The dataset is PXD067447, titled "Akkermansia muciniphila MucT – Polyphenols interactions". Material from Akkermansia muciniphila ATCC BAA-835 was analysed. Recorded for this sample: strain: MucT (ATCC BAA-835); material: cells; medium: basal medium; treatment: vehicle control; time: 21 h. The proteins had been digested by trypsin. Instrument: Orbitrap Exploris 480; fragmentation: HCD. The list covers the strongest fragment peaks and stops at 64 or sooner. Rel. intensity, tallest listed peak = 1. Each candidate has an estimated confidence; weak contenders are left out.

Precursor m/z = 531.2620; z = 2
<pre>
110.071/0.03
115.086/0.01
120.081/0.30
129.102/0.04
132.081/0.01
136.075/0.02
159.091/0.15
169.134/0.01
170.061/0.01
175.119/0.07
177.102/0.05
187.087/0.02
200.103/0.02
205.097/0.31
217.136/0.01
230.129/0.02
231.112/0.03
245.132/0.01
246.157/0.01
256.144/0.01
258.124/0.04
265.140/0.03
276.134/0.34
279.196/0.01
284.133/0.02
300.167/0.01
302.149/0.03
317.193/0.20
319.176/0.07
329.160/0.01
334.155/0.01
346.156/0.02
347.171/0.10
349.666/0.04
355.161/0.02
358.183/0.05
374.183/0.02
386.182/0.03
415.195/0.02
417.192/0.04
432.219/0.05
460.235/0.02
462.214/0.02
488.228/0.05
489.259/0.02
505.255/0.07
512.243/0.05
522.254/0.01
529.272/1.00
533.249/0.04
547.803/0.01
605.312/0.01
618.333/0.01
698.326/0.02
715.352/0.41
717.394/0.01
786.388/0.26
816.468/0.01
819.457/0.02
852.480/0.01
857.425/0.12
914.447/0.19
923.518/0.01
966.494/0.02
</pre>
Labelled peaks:
175.119 y1
246.157 y2
317.193 y3
432.219 y4
529.272 y5
265.140 y5++
715.352 y6
358.183 y6++
786.388 y7
857.425 y8
914.447 y9
205.097 b2
276.134 b3
347.171 b4
533.249 b5
300.167 y3-NH3
415.195 y4-NH3
512.243 y5-NH3
698.326 y6-NH3
349.666 y6-NH3++
187.087 b2-H2O
258.124 b3-H2O
329.160 b4-H2O
177.102 a2
319.176 a4
505.255 a5
522.254 precursor-H2O++
200.103 internal GAA
355.161 internal PDAA
386.182 internal GAAW
120.081 F immonium
159.091 W immonium
Assignment: FGAAWPDAAR
ID confidence: 0.99
Mods: none
Theoretical neutral mass: 1060.5090 Da
Intensity explained: 87%
Cleavages seen: 9 of 9
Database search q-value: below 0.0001
Taxon: Akkermansia muciniphila
Precursor neutral mass: 1060.509 Da
Residues whose order the peaks leave open: none